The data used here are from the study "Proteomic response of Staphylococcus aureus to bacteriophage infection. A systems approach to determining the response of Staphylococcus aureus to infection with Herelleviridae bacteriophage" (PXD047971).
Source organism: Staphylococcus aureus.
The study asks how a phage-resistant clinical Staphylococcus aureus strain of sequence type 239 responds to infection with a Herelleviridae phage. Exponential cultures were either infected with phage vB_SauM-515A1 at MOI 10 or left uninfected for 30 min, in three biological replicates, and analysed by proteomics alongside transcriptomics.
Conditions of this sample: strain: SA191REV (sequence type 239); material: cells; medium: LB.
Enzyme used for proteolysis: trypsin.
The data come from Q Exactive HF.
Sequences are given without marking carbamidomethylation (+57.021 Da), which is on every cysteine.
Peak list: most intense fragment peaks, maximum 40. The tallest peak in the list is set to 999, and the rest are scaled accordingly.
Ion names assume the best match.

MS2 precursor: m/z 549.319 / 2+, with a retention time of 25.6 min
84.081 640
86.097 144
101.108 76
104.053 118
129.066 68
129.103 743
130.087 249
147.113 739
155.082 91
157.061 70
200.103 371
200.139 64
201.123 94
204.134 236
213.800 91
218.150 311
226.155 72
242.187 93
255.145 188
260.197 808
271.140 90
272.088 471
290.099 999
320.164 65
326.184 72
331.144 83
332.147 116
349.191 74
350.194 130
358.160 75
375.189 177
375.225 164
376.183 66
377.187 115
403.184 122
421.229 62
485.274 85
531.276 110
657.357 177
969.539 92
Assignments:
  147.113 y1 +K
  204.134 y2 +G
  657.357 y6
  969.539 y9 +PSK
  485.274 y9²⁺
  226.155 b2 +KP
  129.103 y1-H2O
  130.087 y1-NH3
  101.108 a1
  84.081 Imm-K-NH3
Interpretation: KPSKPVEQGK
Posterior probability: 0.99
Next best: none in contention
Modified residues: none
Molecular formula: C48H84N14O15
Monoisotopic mass: 1096.6241 Da
Explained intensity: 36%
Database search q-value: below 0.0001
Measured neutral mass: 1096.623 Da